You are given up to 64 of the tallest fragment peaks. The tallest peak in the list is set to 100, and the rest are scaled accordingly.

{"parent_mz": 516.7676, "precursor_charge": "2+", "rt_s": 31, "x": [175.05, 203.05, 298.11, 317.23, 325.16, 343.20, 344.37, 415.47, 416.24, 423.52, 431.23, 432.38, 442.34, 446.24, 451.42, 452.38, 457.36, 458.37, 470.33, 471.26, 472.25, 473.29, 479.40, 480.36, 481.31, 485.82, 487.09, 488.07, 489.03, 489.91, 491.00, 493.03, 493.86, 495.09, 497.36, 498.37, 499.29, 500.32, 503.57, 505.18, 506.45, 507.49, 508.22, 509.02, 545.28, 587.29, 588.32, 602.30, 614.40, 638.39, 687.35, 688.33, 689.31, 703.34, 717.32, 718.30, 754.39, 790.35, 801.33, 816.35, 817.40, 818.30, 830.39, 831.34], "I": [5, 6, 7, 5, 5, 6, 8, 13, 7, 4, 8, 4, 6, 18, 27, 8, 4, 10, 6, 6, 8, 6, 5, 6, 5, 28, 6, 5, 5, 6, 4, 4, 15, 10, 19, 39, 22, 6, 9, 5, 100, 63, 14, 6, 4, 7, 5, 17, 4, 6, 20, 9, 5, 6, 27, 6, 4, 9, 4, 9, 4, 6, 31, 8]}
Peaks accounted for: y3 (317.23), y4 (446.24), y5 (545.28), y6 (602.30), y7 (717.32), y8 (830.39), b2 (203.05), b4 (431.23), b6 (587.29), b3-18 (298.11), y7 iso1 (718.30), y8 iso1 (831.34)
Suggested sequence: TTLDGVEAAR (confidence 99%)
PTMs: none
Chemical formula: C42H73N13O17
Explained intensity: 19%
Bonds covered: 6 of 9
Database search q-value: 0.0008
Observed mass: 1031.521 Da
Order taken from the database: A8-R10

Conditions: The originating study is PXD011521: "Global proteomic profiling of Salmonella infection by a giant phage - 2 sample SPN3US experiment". Cells pelleted and boiled in SDS buffer; SDS-PAGE with six gel slices per lane; TCEP reduction, iodoacetamide alkylation, trypsin digestion; label-free HPLC-ESI-MS/MS on an LTQ Orbitrap Velos Pro. Digest: trypsin. MS/MS acquired on LTQ Orbitrap Velos. Expect fragment mass errors of up to 0.5 m/z.